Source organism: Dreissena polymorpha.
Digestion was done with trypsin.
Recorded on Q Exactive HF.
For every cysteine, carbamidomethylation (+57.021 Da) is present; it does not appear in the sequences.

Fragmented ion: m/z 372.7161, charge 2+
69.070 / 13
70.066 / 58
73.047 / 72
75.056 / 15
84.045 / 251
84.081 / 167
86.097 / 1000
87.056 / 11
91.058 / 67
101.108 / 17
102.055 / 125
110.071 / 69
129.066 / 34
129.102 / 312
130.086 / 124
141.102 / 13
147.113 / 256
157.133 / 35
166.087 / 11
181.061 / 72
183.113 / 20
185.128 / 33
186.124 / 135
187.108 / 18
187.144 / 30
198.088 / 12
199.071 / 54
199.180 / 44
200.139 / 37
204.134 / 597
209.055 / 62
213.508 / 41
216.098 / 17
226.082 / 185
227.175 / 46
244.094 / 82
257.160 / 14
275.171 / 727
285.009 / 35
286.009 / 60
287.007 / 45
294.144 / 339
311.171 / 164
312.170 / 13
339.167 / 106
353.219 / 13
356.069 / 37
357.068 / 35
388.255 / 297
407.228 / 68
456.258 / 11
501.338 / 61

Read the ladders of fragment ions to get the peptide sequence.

Taking the precursor at m/z 372.7161 with its charge of 2+, we get a neutral mass of 743.418 Da.

y ladder, starting at 19.018 for water plus a proton, read from the C-terminus:
y1 147.113: +128.095 = K
y2 204.134: +57.021 = G
y3 275.171: +71.037 = A
y4 388.255: +113.084 = L/I
y5 501.338: +113.083 = L/I
From the last y ion to the intact peptide (MH+): 243.09 = possibly D + Q, or E + N, or G + W

Result: (243.09 Da)LLAGK, incomplete where a mass is shown. Leu and Ile weigh the same, so both are written L.

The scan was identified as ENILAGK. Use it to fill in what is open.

243.09 Da is EN, whose residues add up to 243.086.
Its calculated mass is 743.418 Da, and the precursor gives 743.418.

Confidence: very strong
Assignments: [(84.045, "imm(E-H2O)"), (84.081, "imm(K-NH3)"), (86.097, "imm(L/I)"), (87.056, "imm(N)"), (101.108, "imm(K)"), (102.055, "a1"), (129.066, "int AG"), (129.102, "y1-H2O"), (130.086, "y1-NH3"), (147.113, "y1"), (157.133, "int LA-CO"), (185.128, "int LA"), (186.124, "y2-H2O"), (187.108, "y2-NH3"), (199.180, "int IL-CO"), (204.134, "y2"), (216.098, "a2"), (226.082, "b2-H2O"), (227.175, "int IL"), (244.094, "b2"), (257.160, "y3-H2O"), (275.171, "y3"), (339.167, "b3-H2O"), (388.255, "y4"), (501.338, "y5")]